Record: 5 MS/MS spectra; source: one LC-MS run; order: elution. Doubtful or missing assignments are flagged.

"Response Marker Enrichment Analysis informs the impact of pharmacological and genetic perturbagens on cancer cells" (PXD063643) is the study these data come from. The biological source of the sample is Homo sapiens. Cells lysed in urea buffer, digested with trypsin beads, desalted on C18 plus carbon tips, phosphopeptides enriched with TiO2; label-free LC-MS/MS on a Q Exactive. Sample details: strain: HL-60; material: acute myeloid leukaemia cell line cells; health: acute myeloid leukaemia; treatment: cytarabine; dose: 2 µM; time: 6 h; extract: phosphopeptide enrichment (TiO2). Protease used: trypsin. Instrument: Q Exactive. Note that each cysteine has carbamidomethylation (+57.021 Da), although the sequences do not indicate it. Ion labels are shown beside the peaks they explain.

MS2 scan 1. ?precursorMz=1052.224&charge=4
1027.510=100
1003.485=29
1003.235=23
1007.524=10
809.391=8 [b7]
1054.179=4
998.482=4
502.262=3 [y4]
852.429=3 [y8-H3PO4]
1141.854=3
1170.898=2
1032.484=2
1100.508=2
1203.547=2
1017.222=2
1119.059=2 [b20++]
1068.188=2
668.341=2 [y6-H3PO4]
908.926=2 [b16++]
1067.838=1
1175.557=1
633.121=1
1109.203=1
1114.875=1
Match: SPRPQQDPARPQEPTMPPPETPSEGRQPS(+79.97)PSPS(+79.97)PTER
Confidence: 15%
Alternative assignments: SPRPQQDPARPQEPTMPPPET(+79.97)PSEGRQPSPSPS(+79.97)PTER, 10%; SPRPQQDPARPQEPTMPPPETPSEGRQPS(+79.97)PS(+79.97)PSPTER, 10%; SPRPQQDPARPQEPTMPPPETPSEGRQPSPS(+79.97)PS(+79.97)PTER, 5%
These differ only in where the modification sits.

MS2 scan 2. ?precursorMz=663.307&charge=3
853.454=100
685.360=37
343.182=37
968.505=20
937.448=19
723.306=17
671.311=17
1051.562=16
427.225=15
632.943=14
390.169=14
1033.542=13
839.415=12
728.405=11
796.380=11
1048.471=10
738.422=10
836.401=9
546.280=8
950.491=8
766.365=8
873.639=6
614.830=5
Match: unknown

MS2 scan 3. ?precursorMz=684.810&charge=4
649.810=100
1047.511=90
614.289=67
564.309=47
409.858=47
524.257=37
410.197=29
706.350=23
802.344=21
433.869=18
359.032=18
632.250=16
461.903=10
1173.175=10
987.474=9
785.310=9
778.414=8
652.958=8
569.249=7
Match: unassigned

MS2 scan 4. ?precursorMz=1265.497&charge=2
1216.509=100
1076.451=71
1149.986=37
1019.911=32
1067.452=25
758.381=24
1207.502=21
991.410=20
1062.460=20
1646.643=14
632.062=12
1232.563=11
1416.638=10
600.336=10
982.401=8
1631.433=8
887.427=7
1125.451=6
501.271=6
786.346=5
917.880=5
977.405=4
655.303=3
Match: not identified

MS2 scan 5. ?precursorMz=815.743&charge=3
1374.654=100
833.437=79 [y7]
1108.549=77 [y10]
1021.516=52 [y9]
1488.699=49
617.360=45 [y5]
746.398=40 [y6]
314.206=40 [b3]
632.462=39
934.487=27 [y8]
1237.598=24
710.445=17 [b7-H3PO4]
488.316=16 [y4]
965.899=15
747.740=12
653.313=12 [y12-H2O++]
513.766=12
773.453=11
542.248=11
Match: SILTS(+79.97)LLLNSSQSSTSEETVLR
Confidence: 35%
Alternative assignments: SILTSLLLNSS(+79.97)QSSTSEETVLR, 30%; SILTSLLLNS(+79.97)SQSSTSEETVLR, 10%; SILT(+79.97)SLLLNSSQSSTSEETVLR, 10%
These differ only in where the modification sits.
Source protein: Transcription intermediary factor 1-alpha (TRIM24, O15164) | Residues: 758-779 | Organism: Homo sapiens